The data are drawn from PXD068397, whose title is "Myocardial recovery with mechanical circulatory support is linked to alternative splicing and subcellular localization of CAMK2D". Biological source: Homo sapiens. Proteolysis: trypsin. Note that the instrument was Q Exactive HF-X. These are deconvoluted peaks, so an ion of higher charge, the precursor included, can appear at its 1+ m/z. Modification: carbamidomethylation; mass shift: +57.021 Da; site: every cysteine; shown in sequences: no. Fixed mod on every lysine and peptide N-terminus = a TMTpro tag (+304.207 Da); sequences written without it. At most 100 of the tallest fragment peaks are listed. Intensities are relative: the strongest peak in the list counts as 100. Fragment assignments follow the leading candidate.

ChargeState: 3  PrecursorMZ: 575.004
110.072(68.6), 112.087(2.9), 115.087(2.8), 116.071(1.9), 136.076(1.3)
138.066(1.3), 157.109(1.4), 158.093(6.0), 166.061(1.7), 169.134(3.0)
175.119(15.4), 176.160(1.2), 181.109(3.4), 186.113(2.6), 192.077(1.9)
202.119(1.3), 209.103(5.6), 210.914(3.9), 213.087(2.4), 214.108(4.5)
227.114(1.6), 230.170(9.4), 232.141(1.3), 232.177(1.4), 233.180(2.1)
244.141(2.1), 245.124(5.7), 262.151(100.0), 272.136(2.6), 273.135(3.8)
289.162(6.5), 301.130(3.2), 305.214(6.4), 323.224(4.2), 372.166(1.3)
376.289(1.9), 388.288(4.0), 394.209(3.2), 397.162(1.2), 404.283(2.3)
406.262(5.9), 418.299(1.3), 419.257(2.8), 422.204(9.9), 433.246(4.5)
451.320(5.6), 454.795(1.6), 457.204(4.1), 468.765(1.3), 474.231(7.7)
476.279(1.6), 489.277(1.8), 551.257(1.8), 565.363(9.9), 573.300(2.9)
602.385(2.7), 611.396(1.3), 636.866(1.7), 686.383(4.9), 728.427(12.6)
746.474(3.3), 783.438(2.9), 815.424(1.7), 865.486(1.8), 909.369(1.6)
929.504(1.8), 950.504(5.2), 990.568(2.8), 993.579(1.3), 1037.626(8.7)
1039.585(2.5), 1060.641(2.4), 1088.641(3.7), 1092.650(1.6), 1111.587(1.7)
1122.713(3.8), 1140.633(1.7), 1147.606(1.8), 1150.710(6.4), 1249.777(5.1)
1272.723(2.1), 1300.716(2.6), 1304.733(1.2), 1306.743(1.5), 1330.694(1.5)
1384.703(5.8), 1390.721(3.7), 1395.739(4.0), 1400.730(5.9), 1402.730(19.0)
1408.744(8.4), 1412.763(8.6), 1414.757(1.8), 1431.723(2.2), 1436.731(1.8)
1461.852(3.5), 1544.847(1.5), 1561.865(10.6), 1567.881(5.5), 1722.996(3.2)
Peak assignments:
112.09 → imm R-NH3
157.11 → y1-H2O
158.09 → y1-NH3
175.12 → y1
244.14 → y2-H2O
245.12 → y2-NH3
262.15 → y2
305.21 → tag ion
419.26 → b1
454.80 → b3^2
457.20 → y4-NH3
474.23 → y4
476.28 → b2
573.30 → y5
686.38 → y6
815.42 → y7
1037.63 → b4
1122.71 → a5
1150.71 → b5
1249.78 → b6
1461.85 → b8
1723.00 → parent
Best hit: NGKELVPDSR (99%)
Modifications: only the fixed ones
Monoisotopic mass: 1721.9921 Da
Bonds covered: 8 of 9
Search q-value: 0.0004
Order not shown by the fragments: P7-D8